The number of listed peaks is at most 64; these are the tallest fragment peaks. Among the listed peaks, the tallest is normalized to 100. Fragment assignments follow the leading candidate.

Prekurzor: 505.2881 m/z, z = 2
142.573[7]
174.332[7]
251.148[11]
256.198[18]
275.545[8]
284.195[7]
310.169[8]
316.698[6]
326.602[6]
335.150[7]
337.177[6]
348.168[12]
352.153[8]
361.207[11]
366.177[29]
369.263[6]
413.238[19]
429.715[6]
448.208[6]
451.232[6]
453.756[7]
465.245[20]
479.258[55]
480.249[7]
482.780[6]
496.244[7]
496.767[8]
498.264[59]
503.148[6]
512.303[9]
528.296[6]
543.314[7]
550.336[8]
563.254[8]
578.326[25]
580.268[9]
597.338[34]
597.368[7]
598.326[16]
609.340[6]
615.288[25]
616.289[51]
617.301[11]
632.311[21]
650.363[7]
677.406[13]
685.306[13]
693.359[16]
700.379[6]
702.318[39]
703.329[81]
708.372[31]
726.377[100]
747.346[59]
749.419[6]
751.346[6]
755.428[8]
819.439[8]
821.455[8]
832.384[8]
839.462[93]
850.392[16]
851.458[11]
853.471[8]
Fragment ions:
m/z 361.207: y3
m/z 498.264: y4
m/z 597.338: y5
m/z 726.377: y6
m/z 839.462: y7
m/z 284.195: b2
m/z 413.238: b3
m/z 512.303: b4
m/z 480.249: y4-18
m/z 708.372: y6-18
m/z 821.455: y7-18
m/z 256.198: a2
m/z 496.767: precursor-17(2+)
m/z 348.168: int EVH-18
m/z 366.177: int EVH
m/z 465.245: int EVHV
m/z 479.258: int LEVH
Best candidate: (cam)-ILEVHVDK (confidence 85%); alternatively something unlisted (confidence 15%)
PTMs: carbamidomethylation on the N-terminus; Theoretical neutral mass: 1008.5604 Da; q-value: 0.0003; Taxon: Homo sapiens; Measured neutral mass: 1008.562 Da

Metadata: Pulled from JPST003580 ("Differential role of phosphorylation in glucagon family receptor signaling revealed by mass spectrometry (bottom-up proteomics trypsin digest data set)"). This one is from Homo sapiens. Sample details: strain: FreeStyle 293-F; material: cells; treatment: vehicle (DMSO); time: 10 min. The protein sample was treated with trypsin for digestion.